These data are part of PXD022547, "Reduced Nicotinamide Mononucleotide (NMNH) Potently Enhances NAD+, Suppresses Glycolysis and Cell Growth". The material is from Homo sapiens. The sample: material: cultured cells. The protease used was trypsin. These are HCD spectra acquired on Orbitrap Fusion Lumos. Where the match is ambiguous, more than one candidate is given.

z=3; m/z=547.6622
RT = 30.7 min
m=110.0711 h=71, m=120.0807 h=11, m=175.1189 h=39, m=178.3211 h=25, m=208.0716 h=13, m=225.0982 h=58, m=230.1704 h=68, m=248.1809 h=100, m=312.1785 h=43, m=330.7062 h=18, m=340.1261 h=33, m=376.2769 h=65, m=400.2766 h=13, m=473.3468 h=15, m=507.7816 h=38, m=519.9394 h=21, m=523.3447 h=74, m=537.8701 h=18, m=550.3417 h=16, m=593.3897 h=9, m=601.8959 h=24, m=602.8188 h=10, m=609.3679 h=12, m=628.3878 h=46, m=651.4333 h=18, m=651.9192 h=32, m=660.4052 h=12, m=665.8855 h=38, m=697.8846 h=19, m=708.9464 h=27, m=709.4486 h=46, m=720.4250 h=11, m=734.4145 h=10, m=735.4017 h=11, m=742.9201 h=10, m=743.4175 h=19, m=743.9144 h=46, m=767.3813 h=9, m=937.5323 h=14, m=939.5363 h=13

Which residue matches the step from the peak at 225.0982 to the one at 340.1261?
Difference 115.0279, in line with aspartate (D) (residue mass 115.0269).

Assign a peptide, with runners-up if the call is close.
SHDVQEVLK(+229.16)K(+229.16) - 99%

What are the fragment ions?
110.07: immonium H
225.10: b2
230.17: tag ion
340.13: b3
376.28: y1
473.35: y4²⁺
537.87: y5²⁺
593.39: y6-NH3²⁺
601.90: y6²⁺
651.43: y7²⁺
708.95: y8²⁺

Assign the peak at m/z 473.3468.
You are looking at y4²⁺ at m/z 473.3468, which corresponds to the last 4 residues (VLKK), charge 2+.

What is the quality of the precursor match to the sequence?
-0.9 ppm, based on a calculated m/z of 547.6627.

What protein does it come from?
RNA-binding protein 27 (RBM27, Q9P2N5), residues 806 to 815.